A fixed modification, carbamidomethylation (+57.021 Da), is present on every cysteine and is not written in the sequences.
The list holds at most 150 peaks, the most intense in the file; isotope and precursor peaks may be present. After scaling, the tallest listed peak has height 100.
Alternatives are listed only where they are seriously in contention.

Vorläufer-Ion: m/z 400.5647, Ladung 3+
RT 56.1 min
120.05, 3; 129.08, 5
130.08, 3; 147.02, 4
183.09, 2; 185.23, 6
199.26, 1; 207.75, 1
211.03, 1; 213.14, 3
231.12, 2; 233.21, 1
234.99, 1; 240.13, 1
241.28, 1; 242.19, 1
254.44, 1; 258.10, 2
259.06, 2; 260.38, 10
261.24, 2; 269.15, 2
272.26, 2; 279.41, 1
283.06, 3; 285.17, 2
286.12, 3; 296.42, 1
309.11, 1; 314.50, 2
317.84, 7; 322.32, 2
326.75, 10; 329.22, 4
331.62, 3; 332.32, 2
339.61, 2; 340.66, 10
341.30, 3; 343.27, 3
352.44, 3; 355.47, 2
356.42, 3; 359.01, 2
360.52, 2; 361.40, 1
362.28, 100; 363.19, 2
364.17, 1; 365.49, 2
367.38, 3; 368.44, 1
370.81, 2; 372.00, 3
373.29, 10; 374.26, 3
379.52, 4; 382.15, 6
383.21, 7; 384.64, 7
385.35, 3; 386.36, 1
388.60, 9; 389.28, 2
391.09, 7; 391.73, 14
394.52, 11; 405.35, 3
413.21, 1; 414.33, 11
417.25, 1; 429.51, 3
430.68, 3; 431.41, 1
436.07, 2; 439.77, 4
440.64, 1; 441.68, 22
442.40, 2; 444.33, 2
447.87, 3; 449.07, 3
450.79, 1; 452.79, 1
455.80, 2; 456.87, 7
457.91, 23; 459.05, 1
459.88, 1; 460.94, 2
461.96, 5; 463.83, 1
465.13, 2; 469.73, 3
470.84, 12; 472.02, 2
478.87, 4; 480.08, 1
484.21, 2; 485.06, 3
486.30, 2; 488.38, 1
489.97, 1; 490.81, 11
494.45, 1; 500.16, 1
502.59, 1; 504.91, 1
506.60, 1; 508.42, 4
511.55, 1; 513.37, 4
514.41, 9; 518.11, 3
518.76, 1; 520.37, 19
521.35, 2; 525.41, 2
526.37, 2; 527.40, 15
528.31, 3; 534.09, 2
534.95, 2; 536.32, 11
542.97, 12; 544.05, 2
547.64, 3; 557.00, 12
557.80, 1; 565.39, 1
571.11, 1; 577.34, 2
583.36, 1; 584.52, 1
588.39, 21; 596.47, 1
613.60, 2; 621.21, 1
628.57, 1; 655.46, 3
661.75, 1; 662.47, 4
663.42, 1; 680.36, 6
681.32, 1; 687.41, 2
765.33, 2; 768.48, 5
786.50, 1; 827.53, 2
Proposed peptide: DGIKEHFILK
How sure: 0.99
Modifications: none | Chemical formula: C56H90N14O15 | Calculated monoisotopic mass: 1198.6710 Da | Precursor mass error: +1.1 ppm | Explained intensity: 38% | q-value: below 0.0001 | Protein: Uncharacterized protein (NWMN_2444, A0A0H3KIY0) | Protein positions: 13-22 | Residues the ladder does not order: K4-H6
Marked peaks: {"120.05": "Imm-F", "260.38": "y2", "286.12": "b3", "340.66": "b6++", "362.28": "y9+++", "373.29": "y3", "374.26": "y3 isotope", "414.33": "b4 or b7++", "457.91": "y7++", "470.84": "b8++", "514.41": "y8++", "520.37": "y4", "521.35": "y4 isotope", "527.40": "b9++", "542.97": "y9++", "680.36": "b6", "681.32": "b6 isotope"}

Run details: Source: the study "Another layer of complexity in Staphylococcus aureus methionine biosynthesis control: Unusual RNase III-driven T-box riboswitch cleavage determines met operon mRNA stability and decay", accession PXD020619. In terms of species, the sample is from Staphylococcus aureus subsp. aureus str. Newman. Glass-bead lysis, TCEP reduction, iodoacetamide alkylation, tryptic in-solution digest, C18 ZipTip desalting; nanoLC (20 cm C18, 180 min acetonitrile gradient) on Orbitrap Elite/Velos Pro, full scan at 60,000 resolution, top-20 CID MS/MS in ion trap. Cleavage enzyme: trypsin. How were the ions fragmented? By CID. The fragment scans are low resolution (about ±0.5 m/z).